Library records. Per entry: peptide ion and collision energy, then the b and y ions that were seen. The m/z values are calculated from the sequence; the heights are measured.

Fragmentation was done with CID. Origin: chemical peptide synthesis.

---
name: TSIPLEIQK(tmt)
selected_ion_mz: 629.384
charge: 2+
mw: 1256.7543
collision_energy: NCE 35
peak_mz: [376.276,478.803,504.334,512.308,535.345,617.418,641.350,746.461,754.435,859.545,882.493,956.598]
ab: [12.00,100.00,18.01,1.00,15.00,11.00,2.00,7.00,3.00,2.00,3.00,16.00]
assignment: ["y1+","y6++","y2+","b5+","y7++","y3+","b6+","y4+","b7+","y5+","b8+","y6+"]

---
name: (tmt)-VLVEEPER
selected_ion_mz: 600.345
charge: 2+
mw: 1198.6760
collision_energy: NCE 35
peak_mz: [175.119,304.162,329.239,330.153,401.214,436.230,442.323,530.257,541.391,659.299,670.434,758.368,799.476,871.452,896.529,1025.572]
ab: [9.00,1.00,24.00,5.00,85.99,1.00,21.00,58.01,21.00,8.00,68.02,18.01,100.00,36.01,3.00,21.00]
assignment: ["y1+","y2+","b1+","y5++","y3+","y7++","b2+","y4+","b3+","y5+","b4+","y6+","b5+","y7+","b6+","b7+"]

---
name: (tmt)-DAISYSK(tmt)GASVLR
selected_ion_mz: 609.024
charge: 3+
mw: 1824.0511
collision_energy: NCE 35
peak_mz: [175.119,273.174,288.203,345.197,387.271,416.234,474.303,480.314,523.830,529.318,545.341,602.362,612.355,616.350,640.866,648.877,676.385,705.419,719.901,740.938,769.435,779.414,825.977,866.446,1046.652,1296.747]
ab: [6.45,8.06,1.61,27.42,3.23,22.58,6.45,3.23,9.68,22.58,4.84,9.68,4.84,11.29,11.29,37.08,35.47,19.36,100.00,96.78,51.61,8.06,61.28,3.23,3.23,1.61]
assignment: ["y1+","y5++","y2+","b1+","y3+","b2+","y4+","y7++","y8++","b3+","y5+","y6+","b7++","b4+","b8++","y10++","b9++","y11++","b10++","y12++","b11++","b5+","b12++","b6+","y8+","y10+"]

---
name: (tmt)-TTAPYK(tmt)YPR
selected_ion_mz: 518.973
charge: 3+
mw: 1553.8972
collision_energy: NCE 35
peak_mz: [175.119,272.172,331.218,396.750,432.266,435.235,478.282,503.303,526.808,560.842,562.327,612.851,642.374,690.900,763.419,792.493,1052.609]
ab: [8.00,13.00,6.00,5.00,9.00,7.00,3.00,34.01,20.00,66.02,15.00,18.99,99.02,100.00,2.00,1.00,3.00]
assignment: ["y1+","y2+","b1+","y4++","b2+","y3+","y5++","b3+","y6++","b6++","y7++","y8++","b7++","b8++","b5+","y4+","y6+"]

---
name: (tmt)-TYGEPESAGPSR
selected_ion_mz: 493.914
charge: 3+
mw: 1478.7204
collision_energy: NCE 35
peak_mz: [175.119,331.218,359.204,400.698,416.225,465.220,487.262,551.303,574.294,575.262,680.345,703.337,800.390]
ab: [4.00,4.00,3.00,100.00,14.00,3.00,11.00,4.00,9.00,4.00,38.99,3.00,27.00]
assignment: ["y1+","b1+","y3+","y8++","y4+","y9++","y5+","b3+","y6+","y11++","b4+","y7+","y8+"]

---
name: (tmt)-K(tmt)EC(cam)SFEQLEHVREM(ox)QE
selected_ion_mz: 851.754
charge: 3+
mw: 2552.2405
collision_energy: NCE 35
peak_mz: [555.805,587.428,620.326,657.809,684.355,708.298,716.471,722.330,740.897,805.418,807.367,839.380,873.948,923.482,944.425,1001.533,1066.054,1073.468,1186.552]
ab: [7.69,7.69,53.86,7.69,92.29,23.07,7.69,7.69,53.86,100.00,15.38,7.69,53.86,30.76,30.76,15.38,23.07,15.38,7.69]
assignment: ["b5++","b1+","b6++","y10++","b7++","y5+","b2+","y11++","b8++","b9++","y6+","y13++","b10++","b11++","y7+","b12++","b13++","y8+","y9+"]

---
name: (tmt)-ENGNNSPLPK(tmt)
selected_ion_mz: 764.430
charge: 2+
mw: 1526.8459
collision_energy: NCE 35
peak_mz: [359.213,376.276,385.752,473.256,530.277,586.413,644.320,683.465,758.363,770.497,845.395,884.540,942.448,998.583,1055.532,1152.585,1169.648]
ab: [9.00,12.00,1.00,100.00,4.00,4.00,11.00,31.01,4.00,3.00,30.00,6.00,4.00,3.00,64.01,3.00,8.00]
assignment: ["b1+","y1+","y5++","b2+","b3+","y3+","b4+","y4+","b5+","y5+","b6+","y6+","b7+","y7+","b8+","b9+","y9+"]

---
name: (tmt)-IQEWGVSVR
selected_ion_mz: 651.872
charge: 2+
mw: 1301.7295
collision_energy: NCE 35
peak_mz: [230.648,274.187,343.254,361.219,460.288,471.313,480.749,517.309,600.355,703.389,786.435,832.431,843.456,942.525,960.490,1029.557,1128.625]
ab: [37.01,3.00,31.01,5.00,4.00,28.00,1.00,16.00,77.00,100.00,28.00,24.00,43.99,56.01,85.01,28.00,15.00]
assignment: ["y4++","y2+","b1+","y3+","y4+","b2+","y8++","y5+","b3+","y6+","b4+","y7+","b5+","b6+","y8+","b7+","b8+"]

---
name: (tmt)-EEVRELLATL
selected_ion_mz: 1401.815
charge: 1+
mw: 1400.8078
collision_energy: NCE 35
peak_mz: [488.255,587.324,743.425,815.499,872.468,914.567,985.552,1043.609,1098.636,1169.673,1270.720]
ab: [9.00,10.00,14.00,7.00,14.00,100.00,12.00,54.98,17.00,18.99,66.99]
assignment: ["b2+","b3+","b4+","y7+","b5+","y8+","b6+","y9+","b7+","b8+","b9+"]